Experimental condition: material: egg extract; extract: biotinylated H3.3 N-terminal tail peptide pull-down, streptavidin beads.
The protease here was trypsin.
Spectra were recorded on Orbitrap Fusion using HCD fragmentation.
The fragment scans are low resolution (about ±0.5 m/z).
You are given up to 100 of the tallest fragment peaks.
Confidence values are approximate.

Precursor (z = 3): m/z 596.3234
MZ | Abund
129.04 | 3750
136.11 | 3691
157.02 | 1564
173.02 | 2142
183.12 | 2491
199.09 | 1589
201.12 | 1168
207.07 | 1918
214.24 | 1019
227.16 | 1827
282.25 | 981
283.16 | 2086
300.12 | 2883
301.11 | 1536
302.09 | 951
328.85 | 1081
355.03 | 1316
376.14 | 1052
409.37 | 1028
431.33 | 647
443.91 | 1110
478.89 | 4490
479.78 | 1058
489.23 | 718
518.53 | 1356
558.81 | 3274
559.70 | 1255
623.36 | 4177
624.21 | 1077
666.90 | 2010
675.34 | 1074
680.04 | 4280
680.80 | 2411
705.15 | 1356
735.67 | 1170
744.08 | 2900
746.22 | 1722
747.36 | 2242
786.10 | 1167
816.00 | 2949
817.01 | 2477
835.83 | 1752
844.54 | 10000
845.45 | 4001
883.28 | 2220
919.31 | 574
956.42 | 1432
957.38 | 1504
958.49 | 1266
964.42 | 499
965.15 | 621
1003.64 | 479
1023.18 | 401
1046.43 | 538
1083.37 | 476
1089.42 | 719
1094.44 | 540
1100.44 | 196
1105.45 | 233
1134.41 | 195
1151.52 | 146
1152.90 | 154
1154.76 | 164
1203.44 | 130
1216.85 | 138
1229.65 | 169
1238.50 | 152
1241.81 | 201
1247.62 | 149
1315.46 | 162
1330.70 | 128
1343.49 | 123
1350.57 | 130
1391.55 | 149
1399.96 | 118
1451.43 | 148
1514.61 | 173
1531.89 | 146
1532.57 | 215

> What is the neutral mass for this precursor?
(m/z − 1.00728) × 3 = 1785.948 Da.

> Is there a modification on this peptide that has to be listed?
No modifications to list.

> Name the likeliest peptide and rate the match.
VGGSQLENANPLIYRR (99%)

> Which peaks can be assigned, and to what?
129.04 a2, 136.11 imm(Y), 157.02 b2, 214.24 b3, 283.16 b4-H2O, 409.37 y6²⁺, 558.81 y9²⁺, 623.36 y10²⁺, 680.04 y11²⁺, 744.08 y12²⁺, 816.00 y14²⁺, 844.54 y15²⁺

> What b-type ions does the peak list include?
b2 and b3.